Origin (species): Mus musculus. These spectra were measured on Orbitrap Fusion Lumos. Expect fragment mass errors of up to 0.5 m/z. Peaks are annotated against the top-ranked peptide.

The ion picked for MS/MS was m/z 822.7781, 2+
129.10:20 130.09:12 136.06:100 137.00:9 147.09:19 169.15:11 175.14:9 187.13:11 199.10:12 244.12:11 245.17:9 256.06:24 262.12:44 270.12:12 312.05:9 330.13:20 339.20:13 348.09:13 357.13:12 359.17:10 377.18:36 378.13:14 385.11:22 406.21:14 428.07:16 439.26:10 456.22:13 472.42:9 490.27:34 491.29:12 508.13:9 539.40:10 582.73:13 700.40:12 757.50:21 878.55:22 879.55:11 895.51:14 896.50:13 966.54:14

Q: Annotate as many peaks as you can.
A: 262.12 = y2 | 377.18 = y3 | 490.27 = y4 | 256.06 = b3-H3PO4 | 385.11 = b4-H3PO4 | 757.50 = y7 | 129.10 = y1-H2O | 147.09 = y1 | 456.22 = b5-H3PO4 | 491.29 = y4 isotope | 700.40 = y6 | 244.12 = y2-H2O | 169.15 = b2-H2O | 187.13 = b2 | 359.17 = y3-H2O

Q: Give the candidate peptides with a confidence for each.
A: ADS[+79.9663]EAS[+79.9663]S[+79.9663]GPLLDDK
Reliability: 0.99

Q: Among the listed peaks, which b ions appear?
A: b2.

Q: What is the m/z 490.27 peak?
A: The peak at m/z 490.27 is the ion y4, which here means the last 4 residues (LDDK), charge 1+.